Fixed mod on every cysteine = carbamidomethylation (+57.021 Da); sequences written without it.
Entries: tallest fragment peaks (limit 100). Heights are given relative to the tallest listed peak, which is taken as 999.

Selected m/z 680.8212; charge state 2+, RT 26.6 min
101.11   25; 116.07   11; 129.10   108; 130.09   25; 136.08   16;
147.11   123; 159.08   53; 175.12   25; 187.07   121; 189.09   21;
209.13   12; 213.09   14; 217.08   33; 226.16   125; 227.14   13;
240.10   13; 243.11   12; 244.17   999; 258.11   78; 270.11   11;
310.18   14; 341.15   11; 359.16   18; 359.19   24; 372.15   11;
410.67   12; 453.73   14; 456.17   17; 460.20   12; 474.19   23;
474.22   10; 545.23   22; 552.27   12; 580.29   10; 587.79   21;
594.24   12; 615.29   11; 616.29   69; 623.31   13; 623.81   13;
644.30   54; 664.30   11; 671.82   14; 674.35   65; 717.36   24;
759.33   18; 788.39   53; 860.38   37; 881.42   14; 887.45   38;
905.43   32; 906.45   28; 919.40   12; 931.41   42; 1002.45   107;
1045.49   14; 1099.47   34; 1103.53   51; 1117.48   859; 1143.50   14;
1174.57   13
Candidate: DAATDVASRN(deam)DPK
Confidence: very strong
Mass error: +0.9 ppm; Intensity explained: 83%; Cleavages seen: 11 of 12; Precursor neutral mass: 1359.628 Da
Ion assignments:
y1 147.11
y2 244.17
y3 359.19
y4 474.22
y6 717.36
y7 788.39
y8 887.45
y10 1103.53
y10^2+ 552.27
y11 1174.57
y11^2+ 587.79
y12^2+ 623.31
b2 187.07
b3 258.11
b4 359.16
b5 474.19
b10 1002.45
b11 1117.48
y1-H2O 129.10
y1-NH3 130.09
y2-H2O 226.16
y2-NH3 227.14
b3-H2O 240.10
b4-H2O 341.15
b5-H2O 456.17
b11-H2O 1099.47
a2 159.08
p-H2O^2+ 671.82
int(TD-CO) 189.09
int(DP) 213.09
int(TD) 217.08
Imm-K 101.11
y12^2+ 13C 623.81

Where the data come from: Sample species: Homo sapiens. Enzyme used for proteolysis: trypsin. Fragment ions were generated by HCD.